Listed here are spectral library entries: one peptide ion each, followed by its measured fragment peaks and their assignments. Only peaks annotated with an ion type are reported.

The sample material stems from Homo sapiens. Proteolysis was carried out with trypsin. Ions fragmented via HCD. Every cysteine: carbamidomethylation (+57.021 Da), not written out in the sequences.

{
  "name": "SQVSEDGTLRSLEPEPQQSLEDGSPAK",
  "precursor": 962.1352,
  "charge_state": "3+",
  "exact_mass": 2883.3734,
  "ions": {"102.06": [3, "imm(E)"], "129.10": [4, "y1-H2O"], "147.11": [4, "y1"], "187.11": [3, "int. VS"], "199.07": [5, "b2-NH3"], "199.11": [3, "int. EP-CO"], "216.10": [94, "b2"], "226.12": [15, "int. PQ"], "227.10": [17, "int. EP"], "315.16": [23, "b3"], "315.20": [22, "y3"], "354.18": [5, "int. PQQ"], "459.25": [16, "y5"], "574.28": [6, "y6"], "620.29": [18, "y12-NH3^2+"], "628.81": [100, "y12^2+"], "703.32": [4, "y7"], "741.86": [35, "y14^2+"], "903.43": [13, "y9"], "984.49": [6, "y18^2+"], "1014.48": [4, "y10-NH3"], "1031.49": [12, "y10"], "1120.05": [6, "y21^2+"], "1120.55": [15, "y21^2+ isotope"], "1233.58": [4, "b23-NH3^2+"], "1242.09": [4, "b23^2+"], "1256.61": [19, "y12"], "1257.61": [20, "y12 isotope"], "1273.61": [4, "b12"], "1276.62": [8, "y24-H2O^2+"], "1277.09": [12, "b24-NH3^2+"], "1285.61": [18, "b24^2+"], "1286.11": [42, "b24^2+ isotope"], "1335.13": [12, "y25^2+"], "1402.68": [25, "b13"], "1482.69": [11, "y14"], "1628.75": [5, "b15"]}
}
ID confidence: 99%

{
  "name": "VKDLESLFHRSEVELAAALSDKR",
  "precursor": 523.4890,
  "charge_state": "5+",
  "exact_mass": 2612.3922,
  "ions": {"120.08": [12, "imm(F)"], "157.13": [8, "int. LA-CO"], "175.12": [22, "y1"], "185.13": [6, "int. LA"], "201.12": [42, "int. SL"], "228.17": [7, "b2"], "229.12": [10, "int. DL"], "243.13": [6, "int. LE"], "253.14": [14, "y4^2+"], "256.16": [6, "int. LAA"], "303.21": [100, "y2"], "309.68": [17, "y5^2+"], "343.20": [8, "b3"], "345.20": [18, "y6^2+"], "380.72": [9, "y7^2+"], "385.21": [6, "int. ELAA"], "416.24": [11, "y8^2+"], "418.24": [15, "y3"], "472.78": [5, "y9^2+"], "505.27": [76, "y4"], "557.29": [17, "b14^3+"], "594.98": [8, "b15^3+"], "610.32": [7, "y16^3+"], "618.36": [53, "y5"], "672.35": [9, "b6"], "689.39": [48, "y6"], "721.37": [12, "b12^2+"], "760.43": [52, "y7"], "770.90": [6, "b13^2+"], "831.47": [32, "y8"], "835.43": [46, "b14^2+"], "891.97": [22, "b15^2+"], "927.49": [19, "b16^2+"], "944.55": [7, "y9"], "963.01": [7, "b17^2+"]}
}
ID confidence: 98%